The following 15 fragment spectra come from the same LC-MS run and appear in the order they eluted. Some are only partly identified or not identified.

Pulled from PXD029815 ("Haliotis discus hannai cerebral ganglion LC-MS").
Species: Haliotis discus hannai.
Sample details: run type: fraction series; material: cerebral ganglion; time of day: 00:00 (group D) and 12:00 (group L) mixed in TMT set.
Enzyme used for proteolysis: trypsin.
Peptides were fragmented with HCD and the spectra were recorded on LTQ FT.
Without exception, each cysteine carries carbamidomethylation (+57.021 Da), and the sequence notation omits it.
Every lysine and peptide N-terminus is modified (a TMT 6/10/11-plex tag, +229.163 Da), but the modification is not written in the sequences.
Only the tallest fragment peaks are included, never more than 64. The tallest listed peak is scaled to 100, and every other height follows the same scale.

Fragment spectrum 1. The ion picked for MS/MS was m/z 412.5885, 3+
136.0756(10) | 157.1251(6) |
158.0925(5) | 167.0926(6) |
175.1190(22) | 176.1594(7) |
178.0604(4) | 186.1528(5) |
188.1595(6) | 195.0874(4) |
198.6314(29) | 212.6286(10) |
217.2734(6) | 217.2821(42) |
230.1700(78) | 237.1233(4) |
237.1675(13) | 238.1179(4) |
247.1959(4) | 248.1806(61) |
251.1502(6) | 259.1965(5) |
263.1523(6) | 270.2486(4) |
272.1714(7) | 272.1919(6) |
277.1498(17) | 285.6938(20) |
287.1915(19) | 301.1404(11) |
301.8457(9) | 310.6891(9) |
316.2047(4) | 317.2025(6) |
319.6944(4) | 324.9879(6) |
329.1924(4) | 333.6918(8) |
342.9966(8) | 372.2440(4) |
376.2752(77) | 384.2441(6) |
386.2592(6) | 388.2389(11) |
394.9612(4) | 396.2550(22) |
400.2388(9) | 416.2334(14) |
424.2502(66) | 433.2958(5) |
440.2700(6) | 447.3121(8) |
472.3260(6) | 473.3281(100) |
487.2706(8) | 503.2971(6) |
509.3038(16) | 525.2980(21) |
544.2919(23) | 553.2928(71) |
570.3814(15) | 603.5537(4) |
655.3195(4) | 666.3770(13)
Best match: GHELPPK
Assignment confidence: very likely, 95%
Also possible: -
Peaks accounted for:
376.2752  y1
473.3281  y2
237.1675  y2(2+)
570.3814  y3
285.6938  y3(2+)
287.1915  b1
424.2502  b2
212.6286  b2(2+)
553.2928  b3
277.1498  b3(2+)
666.3770  b4
333.6918  b4(2+)
259.1965  a1
396.2550  a2
525.2980  a3
230.1700  whole tag

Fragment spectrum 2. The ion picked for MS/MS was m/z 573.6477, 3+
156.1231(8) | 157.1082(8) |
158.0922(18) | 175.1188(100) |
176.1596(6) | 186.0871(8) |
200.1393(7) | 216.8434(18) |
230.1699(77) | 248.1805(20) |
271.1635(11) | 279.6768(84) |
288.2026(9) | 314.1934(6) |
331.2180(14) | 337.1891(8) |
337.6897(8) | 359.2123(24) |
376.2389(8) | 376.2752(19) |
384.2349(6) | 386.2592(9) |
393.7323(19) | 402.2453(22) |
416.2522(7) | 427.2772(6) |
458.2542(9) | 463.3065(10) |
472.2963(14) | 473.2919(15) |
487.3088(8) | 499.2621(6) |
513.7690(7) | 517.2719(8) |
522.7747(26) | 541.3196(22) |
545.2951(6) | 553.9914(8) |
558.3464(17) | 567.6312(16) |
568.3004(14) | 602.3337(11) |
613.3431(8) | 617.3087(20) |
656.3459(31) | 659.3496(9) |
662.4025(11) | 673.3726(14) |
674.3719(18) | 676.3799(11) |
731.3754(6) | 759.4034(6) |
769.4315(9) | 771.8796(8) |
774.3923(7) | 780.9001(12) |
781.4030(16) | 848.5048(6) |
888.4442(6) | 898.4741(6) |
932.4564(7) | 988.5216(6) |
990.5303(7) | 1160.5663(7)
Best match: EKDEEIDNIR
Assignment confidence: near certain, 99%
Also possible: -
Peaks accounted for:
175.1188  y1
288.2026  y2
402.2453  y3
517.2719  y4
759.4034  y6
888.4442  y7
359.2123  b1
416.2522  b3(2+)
545.2951  b5(2+)
659.3496  b7(2+)
157.1082  y1-H2O
158.0922  y1-NH3
384.2349  y3-H2O
499.2621  y4-H2O
331.2180  a1
602.3337  int. KDE
731.3754  int. KDEE
230.1699  whole tag

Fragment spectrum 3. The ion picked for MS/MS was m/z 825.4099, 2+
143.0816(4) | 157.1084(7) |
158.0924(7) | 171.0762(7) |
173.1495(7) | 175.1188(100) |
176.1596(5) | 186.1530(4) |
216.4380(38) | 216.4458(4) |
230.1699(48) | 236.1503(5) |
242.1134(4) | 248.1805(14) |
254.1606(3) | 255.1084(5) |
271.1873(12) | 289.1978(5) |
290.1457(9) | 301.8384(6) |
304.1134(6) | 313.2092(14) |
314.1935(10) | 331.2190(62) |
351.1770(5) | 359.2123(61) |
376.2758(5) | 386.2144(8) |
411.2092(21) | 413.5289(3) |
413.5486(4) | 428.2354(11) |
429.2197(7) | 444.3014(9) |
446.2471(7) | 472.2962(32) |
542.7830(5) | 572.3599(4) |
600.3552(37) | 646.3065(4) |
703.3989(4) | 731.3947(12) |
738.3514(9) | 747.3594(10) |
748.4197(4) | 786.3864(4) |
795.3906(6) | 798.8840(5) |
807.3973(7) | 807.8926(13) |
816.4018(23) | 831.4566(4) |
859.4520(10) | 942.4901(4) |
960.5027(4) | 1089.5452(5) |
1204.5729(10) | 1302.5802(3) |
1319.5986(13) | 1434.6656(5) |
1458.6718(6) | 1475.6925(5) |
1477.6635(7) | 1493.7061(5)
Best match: EIQMQTEDDRR
Assignment confidence: near certain, 99%
Also possible: -
Peaks accounted for:
175.1188  y1
331.2190  y2
446.2471  y3
646.3065  y10(2+)
359.2123  b1
472.2962  b2
600.3552  b3
731.3947  b4
859.4520  b5
960.5027  b6
1089.5452  b7
1204.5729  b8
1319.5986  b9
1475.6925  b10
738.3514  b10(2+)
157.1084  y1-H2O
158.0924  y1-NH3
313.2092  y2-H2O
314.1935  y2-NH3
428.2354  y3-H2O
429.2197  y3-NH3
942.4901  b6-H2O
1302.5802  b9-NH3
1458.6718  b10-NH3
444.3014  a2
572.3599  a3
703.3989  a4
831.4566  a5
816.4018  parent-H2O(2+)
230.1699  whole tag

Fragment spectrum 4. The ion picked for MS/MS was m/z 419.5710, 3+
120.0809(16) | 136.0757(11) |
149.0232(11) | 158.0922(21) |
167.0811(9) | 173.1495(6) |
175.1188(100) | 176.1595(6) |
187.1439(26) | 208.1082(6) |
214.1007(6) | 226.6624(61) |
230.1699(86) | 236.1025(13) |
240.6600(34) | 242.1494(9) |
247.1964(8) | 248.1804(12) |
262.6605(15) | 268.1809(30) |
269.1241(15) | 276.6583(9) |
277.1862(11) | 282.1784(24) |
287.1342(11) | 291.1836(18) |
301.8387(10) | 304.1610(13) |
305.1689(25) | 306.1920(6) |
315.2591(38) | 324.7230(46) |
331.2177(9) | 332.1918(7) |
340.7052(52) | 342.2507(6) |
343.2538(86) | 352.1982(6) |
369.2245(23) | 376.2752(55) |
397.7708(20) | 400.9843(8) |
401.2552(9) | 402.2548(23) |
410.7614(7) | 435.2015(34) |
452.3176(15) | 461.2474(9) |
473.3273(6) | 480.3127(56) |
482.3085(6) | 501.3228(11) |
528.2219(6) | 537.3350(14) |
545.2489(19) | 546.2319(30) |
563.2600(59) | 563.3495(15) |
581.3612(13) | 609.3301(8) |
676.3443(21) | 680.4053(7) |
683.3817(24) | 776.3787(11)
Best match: LHTIQMER
Assignment confidence: near certain, 99%
Also possible: -
Peaks accounted for:
175.1188  y1
304.1610  y2
435.2015  y3
563.2600  y4
676.3443  y5
343.2538  b1
480.3127  b2
240.6600  b2(2+)
581.3612  b3
291.1836  b3(2+)
158.0922  y1-NH3
287.1342  y2-NH3
545.2489  y4-H2O
546.2319  y4-NH3
563.3495  b3-H2O
282.1784  b3-H2O(2+)
315.2591  a1
452.3176  a2
242.1494  int. IQ
352.1982  int. HTI
230.1699  whole tag

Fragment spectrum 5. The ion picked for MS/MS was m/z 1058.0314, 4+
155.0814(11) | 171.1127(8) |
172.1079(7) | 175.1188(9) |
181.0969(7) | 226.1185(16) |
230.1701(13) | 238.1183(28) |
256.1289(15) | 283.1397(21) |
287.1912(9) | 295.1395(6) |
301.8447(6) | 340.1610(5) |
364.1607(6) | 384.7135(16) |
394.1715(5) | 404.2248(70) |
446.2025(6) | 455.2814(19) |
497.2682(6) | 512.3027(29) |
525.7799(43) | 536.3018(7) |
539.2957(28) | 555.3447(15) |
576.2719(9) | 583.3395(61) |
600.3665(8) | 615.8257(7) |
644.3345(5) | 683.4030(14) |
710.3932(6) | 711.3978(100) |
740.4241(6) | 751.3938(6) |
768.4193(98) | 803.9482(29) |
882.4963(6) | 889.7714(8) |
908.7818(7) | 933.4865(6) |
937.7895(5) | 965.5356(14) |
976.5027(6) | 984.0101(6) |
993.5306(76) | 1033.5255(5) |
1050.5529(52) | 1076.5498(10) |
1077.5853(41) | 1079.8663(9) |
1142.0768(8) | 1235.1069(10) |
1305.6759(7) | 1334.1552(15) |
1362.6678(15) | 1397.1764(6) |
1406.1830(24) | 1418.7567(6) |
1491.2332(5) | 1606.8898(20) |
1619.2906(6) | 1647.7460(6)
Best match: GPAGAQGPQGPTGLSGPTGEM[+15.9949]GQTGSDGKDGAKGDTGAR
Assignment confidence: very likely, 90%
Also possible: -
Peaks accounted for:
175.1188  y1
404.2248  y4
576.2719  y6
1142.0768  y19(2+)
1235.1069  y21(2+)
1334.1552  y23(2+)
889.7714  y23(3+)
1362.6678  y24(2+)
908.7818  y24(3+)
1406.1830  y25(2+)
937.7895  y25(3+)
1491.2332  y27(2+)
287.1912  b1
455.2814  b3
512.3027  b4
583.3395  b5
711.3978  b6
768.4193  b7
993.5306  b9
1050.5529  b10
1305.6759  b13
1418.7567  b14
1397.1764  y25-H2O(2+)
751.3938  b7-NH3
976.5027  b9-NH3
1033.5255  b10-NH3
555.3447  a5
683.4030  a6
740.4241  a7
965.5356  a9
155.0814  int. GP
171.1127  int. GL
226.1185  int. PQ
238.1183  int. GPT-H2O
256.1289  int. GPT
283.1397  int. QGP
340.1610  int. GPQG
230.1701  whole tag

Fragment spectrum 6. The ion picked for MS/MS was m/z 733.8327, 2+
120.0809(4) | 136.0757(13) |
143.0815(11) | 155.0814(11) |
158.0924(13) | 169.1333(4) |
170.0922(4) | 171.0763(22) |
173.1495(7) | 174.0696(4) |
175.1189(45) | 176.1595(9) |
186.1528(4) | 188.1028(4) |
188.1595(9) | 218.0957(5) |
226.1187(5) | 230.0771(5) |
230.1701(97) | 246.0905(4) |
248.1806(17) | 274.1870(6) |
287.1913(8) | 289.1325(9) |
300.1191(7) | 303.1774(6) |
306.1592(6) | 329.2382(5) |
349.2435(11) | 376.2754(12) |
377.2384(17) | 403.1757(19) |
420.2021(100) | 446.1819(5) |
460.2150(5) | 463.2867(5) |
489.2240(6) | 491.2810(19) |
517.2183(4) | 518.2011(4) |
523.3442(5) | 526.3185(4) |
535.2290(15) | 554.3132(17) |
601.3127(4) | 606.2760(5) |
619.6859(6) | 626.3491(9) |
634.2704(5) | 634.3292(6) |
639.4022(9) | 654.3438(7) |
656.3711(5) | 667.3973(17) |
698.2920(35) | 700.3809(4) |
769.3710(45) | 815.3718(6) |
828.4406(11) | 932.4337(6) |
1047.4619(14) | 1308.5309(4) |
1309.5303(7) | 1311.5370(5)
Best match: FNYDYDNMR
Assignment confidence: near certain, 99%
Also possible: -
Peaks accounted for:
175.1189  y1
306.1592  y2
420.2021  y3
535.2290  y4
698.2920  y5
377.2384  b1
491.2810  b2
654.3438  b3
769.3710  b4
932.4337  b5
1047.4619  b6
158.0924  y1-NH3
289.1325  y2-NH3
403.1757  y3-NH3
517.2183  y4-H2O
518.2011  y4-NH3
349.2435  a1
463.2867  a2
626.3491  a3
218.0957  int. NM-CO
230.0771  int. DN
246.0905  int. NM
120.0809  imm F
136.0757  imm Y
230.1701  whole tag

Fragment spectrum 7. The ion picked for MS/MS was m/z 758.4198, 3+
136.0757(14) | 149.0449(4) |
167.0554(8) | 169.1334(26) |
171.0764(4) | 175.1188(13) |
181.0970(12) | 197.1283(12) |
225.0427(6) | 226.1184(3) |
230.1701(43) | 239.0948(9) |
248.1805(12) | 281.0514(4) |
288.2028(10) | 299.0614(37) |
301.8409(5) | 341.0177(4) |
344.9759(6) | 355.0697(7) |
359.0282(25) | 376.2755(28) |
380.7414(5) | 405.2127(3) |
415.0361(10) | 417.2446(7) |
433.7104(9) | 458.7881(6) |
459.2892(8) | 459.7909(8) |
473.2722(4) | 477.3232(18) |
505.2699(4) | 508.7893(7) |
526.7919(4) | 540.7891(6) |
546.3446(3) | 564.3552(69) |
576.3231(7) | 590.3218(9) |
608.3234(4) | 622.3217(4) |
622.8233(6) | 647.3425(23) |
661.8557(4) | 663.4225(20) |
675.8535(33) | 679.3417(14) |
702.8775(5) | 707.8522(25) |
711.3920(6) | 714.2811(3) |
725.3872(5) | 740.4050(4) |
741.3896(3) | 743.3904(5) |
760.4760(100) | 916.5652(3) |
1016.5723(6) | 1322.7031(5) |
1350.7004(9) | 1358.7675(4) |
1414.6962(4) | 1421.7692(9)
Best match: FRM[+15.9949]EVTAYNGVPVSTK
Assignment confidence: near certain, 99%
Also possible: -
Peaks accounted for:
376.2755  y1
477.3232  y2
564.3552  y3
663.4225  y4
760.4760  y5
380.7414  y5(2+)
916.5652  y7
458.7881  y7(2+)
405.2127  b4(2+)
505.2699  b6(2+)
540.7891  b7(2+)
622.3217  b8(2+)
679.3417  b9(2+)
1414.6962  b10
707.8522  b10(2+)
546.3446  y3-H2O
1016.5723  b7-CH4SO
1350.7004  b10-CH4SO
169.1334  int. VP-CO
197.1283  int. VP
136.0757  imm Y
230.1701  whole tag

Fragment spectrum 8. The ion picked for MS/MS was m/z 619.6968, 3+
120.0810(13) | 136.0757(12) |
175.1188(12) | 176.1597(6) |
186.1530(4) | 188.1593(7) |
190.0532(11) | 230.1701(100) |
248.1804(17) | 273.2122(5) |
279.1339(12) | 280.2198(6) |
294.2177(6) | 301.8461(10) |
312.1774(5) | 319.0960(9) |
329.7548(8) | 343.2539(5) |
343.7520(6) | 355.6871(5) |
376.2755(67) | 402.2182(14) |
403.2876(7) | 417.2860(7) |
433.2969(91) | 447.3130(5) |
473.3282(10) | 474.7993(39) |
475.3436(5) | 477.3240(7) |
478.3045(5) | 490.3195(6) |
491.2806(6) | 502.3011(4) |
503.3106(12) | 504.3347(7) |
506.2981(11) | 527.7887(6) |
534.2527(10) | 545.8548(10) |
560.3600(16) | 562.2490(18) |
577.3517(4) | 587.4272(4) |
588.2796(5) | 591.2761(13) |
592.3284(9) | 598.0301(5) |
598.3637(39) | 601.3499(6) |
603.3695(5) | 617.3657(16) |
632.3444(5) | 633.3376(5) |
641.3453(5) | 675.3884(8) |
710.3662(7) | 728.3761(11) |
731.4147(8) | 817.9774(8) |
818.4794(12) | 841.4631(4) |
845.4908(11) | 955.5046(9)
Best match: KVFDGIDM[+15.9949]TK
Assignment confidence: near certain, 99%
Also possible: -
Peaks accounted for:
376.2755  y1
477.3240  y2
587.4272  b1
294.2177  b1(2+)
343.7520  b2(2+)
417.2860  b3(2+)
474.7993  b4(2+)
503.3106  b5(2+)
617.3657  b7(2+)
560.3600  y3-CH4SO
675.3884  y4-CH4SO
845.4908  y6-CH4SO
598.3637  parent-CH4SO(3+)
120.0810  imm F
230.1701  whole tag

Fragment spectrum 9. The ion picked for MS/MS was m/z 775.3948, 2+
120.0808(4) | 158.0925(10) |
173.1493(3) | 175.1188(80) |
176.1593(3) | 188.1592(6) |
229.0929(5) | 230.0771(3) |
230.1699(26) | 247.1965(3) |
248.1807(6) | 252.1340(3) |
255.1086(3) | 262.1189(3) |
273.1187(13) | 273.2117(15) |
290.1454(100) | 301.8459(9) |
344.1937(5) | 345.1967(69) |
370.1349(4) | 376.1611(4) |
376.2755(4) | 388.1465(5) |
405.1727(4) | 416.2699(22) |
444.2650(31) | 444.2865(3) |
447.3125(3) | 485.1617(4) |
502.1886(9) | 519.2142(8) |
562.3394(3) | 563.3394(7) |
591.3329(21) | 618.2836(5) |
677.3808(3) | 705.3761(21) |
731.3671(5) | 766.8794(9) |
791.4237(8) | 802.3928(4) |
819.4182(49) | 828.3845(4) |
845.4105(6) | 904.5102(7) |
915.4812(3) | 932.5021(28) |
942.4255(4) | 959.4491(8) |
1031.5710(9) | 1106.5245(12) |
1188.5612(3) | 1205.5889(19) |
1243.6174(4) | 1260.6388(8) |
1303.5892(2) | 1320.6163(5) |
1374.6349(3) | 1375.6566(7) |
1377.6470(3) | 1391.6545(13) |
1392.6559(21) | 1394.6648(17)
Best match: DVFNNLVNDDR
Assignment confidence: near certain, 99%
Also possible: -
Peaks accounted for:
175.1188  y1
290.1454  y2
405.1727  y3
519.2142  y4
618.2836  y5
731.3671  y6
845.4105  y7
959.4491  y8
1106.5245  y9
1205.5889  y10
345.1967  b1
444.2650  b2
591.3329  b3
705.3761  b4
819.4182  b5
932.5021  b6
1031.5710  b7
1260.6388  b9
1375.6566  b10
158.0925  y1-NH3
273.1187  y2-NH3
388.1465  y3-NH3
502.1886  y4-NH3
828.3845  y7-NH3
942.4255  y8-NH3
1188.5612  y10-NH3
802.3928  b5-NH3
915.4812  b6-NH3
1243.6174  b9-NH3
416.2699  a2
563.3394  a3
677.3808  a4
791.4237  a5
904.5102  a6
766.8794  parent-NH3(2+)
229.0929  int. NN
230.0771  int. ND
262.1189  int. FN
376.1611  int. FNN
120.0808  imm F
230.1699  whole tag

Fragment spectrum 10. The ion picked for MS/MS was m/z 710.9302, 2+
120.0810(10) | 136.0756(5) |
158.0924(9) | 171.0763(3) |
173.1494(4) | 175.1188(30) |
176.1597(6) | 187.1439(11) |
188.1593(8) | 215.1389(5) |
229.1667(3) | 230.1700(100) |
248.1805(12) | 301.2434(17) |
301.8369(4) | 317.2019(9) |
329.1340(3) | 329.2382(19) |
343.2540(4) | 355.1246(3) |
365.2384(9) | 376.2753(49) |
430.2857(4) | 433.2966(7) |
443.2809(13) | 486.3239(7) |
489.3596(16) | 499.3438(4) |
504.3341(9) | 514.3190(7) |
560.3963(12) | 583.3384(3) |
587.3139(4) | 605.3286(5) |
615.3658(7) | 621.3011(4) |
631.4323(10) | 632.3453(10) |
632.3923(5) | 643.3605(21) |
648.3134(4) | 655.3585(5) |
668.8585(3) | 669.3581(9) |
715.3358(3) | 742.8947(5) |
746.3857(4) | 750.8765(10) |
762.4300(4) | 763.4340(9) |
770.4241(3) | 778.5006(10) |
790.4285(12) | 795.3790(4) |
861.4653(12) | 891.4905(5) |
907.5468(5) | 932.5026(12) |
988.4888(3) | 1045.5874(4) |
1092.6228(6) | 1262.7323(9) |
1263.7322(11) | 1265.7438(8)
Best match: VNAEFAALK
Assignment confidence: near certain, 99%
Also possible: -
Peaks accounted for:
376.2753  y1
489.3596  y2
560.3963  y3
631.4323  y4
778.5006  y5
907.5468  y6
1092.6228  y8
329.2382  b1
443.2809  b2
514.3190  b3
643.3605  b4
790.4285  b5
861.4653  b6
932.5026  b7
1045.5874  b8
301.2434  a1
486.3239  a3
615.3658  a4
762.4300  a5
120.0810  imm F
230.1700  whole tag

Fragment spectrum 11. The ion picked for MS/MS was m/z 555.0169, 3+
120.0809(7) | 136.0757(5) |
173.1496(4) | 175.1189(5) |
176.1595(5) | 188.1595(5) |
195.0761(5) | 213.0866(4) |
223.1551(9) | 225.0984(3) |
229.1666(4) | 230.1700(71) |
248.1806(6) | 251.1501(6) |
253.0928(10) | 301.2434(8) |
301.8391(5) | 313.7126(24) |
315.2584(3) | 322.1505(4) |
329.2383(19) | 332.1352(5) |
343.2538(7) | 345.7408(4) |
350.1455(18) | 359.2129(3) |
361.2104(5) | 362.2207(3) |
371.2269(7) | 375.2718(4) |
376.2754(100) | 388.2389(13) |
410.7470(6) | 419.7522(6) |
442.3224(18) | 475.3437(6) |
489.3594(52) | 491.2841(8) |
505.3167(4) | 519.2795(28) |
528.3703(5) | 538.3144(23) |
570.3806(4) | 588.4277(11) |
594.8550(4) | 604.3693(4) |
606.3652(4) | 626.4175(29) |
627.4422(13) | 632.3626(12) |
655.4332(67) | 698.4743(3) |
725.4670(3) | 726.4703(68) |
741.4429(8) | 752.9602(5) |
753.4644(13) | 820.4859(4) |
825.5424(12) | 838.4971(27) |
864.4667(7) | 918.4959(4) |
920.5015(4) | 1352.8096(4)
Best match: MKIEDLVK
Assignment confidence: very likely, 90%
Also possible: -
Peaks accounted for:
376.2754  y1
475.3437  y2
588.4277  y3
361.2104  b1
538.3144  b5(2+)
594.8550  b6(2+)
230.1700  whole tag

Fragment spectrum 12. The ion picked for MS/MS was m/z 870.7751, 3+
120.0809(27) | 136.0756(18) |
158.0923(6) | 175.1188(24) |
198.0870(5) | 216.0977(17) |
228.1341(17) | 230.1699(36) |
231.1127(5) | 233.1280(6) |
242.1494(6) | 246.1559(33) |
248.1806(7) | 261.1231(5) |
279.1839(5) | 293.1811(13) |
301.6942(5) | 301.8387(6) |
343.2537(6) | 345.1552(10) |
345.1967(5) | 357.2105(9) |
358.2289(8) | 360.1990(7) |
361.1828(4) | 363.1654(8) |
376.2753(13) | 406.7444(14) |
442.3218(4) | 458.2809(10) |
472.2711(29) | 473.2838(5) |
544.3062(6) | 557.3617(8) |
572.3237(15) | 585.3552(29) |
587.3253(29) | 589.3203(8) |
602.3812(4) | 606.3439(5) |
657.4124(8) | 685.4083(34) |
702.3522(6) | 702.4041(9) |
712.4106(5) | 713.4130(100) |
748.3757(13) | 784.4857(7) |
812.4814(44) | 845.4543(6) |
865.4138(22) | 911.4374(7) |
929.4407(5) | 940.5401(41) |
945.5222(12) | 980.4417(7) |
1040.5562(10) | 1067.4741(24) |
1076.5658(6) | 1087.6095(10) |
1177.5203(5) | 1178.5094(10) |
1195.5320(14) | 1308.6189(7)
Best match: QNLQVQFSQLQSDYDNLNAR
Assignment confidence: near certain, 99%
Also possible: -
Peaks accounted for:
175.1188  y1
246.1559  y2
360.1990  y3
473.2838  y4
587.3253  y5
702.3522  y6
865.4138  y7
980.4417  y8
1067.4741  y9
1195.5320  y10
1308.6189  y11
358.2289  b1
472.2711  b2
585.3552  b3
713.4130  b4
812.4814  b5
940.5401  b6
1087.6095  b7
158.0923  y1-NH3
1177.5203  y10-H2O
1178.5094  y10-NH3
557.3617  a3
784.4857  a5
198.0870  int. SQ-H2O
216.0977  int. SQ
228.1341  int. NL
242.1494  int. LQ
345.1552  int. QFS-H2O
363.1654  int. QFS
120.0809  imm F
136.0756  imm Y
230.1699  whole tag

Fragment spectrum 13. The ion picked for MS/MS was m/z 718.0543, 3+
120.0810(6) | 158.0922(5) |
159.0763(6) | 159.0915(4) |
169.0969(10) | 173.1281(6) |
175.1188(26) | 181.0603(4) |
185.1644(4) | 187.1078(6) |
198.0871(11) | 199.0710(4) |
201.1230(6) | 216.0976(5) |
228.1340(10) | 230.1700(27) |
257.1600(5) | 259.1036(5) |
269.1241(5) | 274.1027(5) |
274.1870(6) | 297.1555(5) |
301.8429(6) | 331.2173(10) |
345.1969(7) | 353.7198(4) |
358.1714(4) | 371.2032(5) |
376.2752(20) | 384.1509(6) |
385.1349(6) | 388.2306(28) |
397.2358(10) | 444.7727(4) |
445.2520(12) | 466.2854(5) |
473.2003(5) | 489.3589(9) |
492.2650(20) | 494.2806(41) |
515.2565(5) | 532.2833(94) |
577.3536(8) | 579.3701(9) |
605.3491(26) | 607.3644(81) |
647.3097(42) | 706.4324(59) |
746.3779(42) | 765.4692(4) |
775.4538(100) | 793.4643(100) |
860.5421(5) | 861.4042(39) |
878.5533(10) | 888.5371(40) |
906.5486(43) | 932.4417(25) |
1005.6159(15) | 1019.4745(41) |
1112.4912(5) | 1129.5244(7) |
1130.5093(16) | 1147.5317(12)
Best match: ASGYTFTSYGINWVK
Assignment confidence: very likely, 90%
Also possible: -
Peaks accounted for:
775.4538  y4
388.2306  y4(2+)
888.5371  y5
444.7727  y5(2+)
445.2520  b3
120.0810  imm F
159.0915  imm W

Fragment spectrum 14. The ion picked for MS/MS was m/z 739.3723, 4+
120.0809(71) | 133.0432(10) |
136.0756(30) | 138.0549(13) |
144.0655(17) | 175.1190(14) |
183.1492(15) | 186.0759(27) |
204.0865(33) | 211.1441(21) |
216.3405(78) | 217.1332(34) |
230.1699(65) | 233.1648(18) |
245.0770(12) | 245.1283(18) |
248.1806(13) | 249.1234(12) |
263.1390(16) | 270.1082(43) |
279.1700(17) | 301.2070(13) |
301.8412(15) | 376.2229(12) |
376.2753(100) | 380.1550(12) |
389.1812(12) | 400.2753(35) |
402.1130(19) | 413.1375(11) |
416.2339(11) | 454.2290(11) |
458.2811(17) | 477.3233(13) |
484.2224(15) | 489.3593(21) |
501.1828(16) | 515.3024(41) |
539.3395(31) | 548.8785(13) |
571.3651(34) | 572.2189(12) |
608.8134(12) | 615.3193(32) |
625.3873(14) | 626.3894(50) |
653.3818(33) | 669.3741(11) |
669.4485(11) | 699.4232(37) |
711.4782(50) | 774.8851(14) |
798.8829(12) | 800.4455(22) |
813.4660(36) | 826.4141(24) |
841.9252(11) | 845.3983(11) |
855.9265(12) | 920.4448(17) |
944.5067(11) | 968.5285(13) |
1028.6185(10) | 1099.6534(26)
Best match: SADGYQAIASFHALPPLCPNPSAANR
Assignment confidence: toss-up, 60%
Also possible: something else [toss-up, 40%]
Peaks accounted for:
175.1190  y1
615.3193  y6
826.4141  y8
774.8851  b13(2+)
120.0809  imm F
133.0432  imm C(cam)
136.0756  imm Y
230.1699  whole tag

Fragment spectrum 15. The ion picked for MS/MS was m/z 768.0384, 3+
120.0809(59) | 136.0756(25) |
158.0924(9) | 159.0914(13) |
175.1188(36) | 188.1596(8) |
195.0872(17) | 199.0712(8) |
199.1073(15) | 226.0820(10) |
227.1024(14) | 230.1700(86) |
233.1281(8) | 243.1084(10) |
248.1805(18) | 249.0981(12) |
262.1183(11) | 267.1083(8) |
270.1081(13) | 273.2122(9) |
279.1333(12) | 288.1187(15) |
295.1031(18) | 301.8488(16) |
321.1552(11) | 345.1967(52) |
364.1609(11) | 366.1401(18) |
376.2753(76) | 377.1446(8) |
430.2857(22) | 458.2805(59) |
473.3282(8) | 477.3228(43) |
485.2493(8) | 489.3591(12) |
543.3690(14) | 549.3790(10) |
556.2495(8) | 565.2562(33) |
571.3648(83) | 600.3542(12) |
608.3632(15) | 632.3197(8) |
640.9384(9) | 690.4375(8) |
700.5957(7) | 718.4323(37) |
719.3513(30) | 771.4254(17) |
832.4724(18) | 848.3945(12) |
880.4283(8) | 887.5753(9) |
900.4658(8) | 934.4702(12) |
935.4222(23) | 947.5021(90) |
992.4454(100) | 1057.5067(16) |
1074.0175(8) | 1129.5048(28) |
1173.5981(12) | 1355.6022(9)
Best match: DLLFNDPEHGSESFFYR
Assignment confidence: near certain, 99%
Also possible: -
Peaks accounted for:
175.1188  y1
485.2493  y3
632.3197  y4
719.3513  y5
848.3945  y6
935.4222  y7
992.4454  y8
1129.5048  y9
565.2562  y9(2+)
1355.6022  y11
345.1967  b1
458.2805  b2
571.3648  b3
718.4323  b4
832.4724  b5
947.5021  b6
1173.5981  b8
158.0924  y1-NH3
321.1552  y2-NH3
556.2495  y9-H2O(2+)
430.2857  a2
543.3690  a3
690.4375  a4
195.0872  int. HG
199.1073  int. PE-CO
227.1024  int. PE
249.0981  int. EH-H2O
262.1183  int. FN
267.1083  int. EH
364.1609  int. PEH
377.1446  int. FND
120.0809  imm F
136.0756  imm Y
230.1700  whole tag